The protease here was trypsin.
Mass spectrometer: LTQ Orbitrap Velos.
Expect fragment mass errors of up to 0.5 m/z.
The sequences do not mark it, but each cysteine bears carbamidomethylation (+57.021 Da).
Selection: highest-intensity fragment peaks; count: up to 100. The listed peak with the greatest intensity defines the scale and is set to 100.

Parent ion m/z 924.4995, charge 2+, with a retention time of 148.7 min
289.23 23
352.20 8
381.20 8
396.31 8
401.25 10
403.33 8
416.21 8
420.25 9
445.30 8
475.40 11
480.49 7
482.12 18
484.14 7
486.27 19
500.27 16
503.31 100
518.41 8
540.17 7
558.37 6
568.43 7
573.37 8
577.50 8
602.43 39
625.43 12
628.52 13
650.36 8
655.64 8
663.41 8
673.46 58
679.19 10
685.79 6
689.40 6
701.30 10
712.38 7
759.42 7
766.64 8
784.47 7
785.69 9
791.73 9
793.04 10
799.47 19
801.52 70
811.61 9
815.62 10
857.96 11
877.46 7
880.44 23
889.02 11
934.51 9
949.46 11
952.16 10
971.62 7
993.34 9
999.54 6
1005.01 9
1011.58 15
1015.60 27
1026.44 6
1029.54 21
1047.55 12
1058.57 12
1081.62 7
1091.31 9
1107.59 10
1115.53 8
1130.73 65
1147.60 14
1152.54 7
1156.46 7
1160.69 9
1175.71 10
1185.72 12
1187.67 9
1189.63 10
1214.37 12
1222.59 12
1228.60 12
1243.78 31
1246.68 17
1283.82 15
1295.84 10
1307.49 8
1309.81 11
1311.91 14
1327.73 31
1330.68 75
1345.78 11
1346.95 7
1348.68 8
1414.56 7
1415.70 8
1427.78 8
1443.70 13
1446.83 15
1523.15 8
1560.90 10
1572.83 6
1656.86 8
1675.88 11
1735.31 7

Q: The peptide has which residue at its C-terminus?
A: Arginine [R].

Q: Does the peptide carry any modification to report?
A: None to report.

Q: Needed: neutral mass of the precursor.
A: 1846.984 Da, the result of (m/z minus 1.00728) times 2.

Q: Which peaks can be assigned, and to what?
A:
  289.23 y2 +NR
  503.31 y4 +TI
  602.43 y5 +V
  673.46 y6 +A
  801.52 y7 +Q
  1015.60 y9 +TI
  1130.73 y10 +D
  1243.78 y11 +L
  1330.68 y12 +S
  518.41 b5
  934.51 b9
  1047.55 b10 +I
  1175.71 b11 +Q
  1246.68 b12 +A
  1345.78 b13 +V
  1446.83 b14 +T
  486.27 y4-NH3
  784.47 y7-NH3
  500.27 b5-H2O
  1029.54 b10-H2O
  1228.60 b12-H2O
  1327.73 b13-H2O
  1656.86 b16-NH3
  1147.60 a11
  1346.95 b13 iso1

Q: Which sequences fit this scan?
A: TESSISLDTIQAVTINR (secure, 99%)

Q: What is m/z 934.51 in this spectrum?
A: At m/z 934.51: b9, corresponding to the first 9 residues (TESSISLDT), charge 1+.

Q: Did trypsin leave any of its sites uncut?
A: No missed cleavages.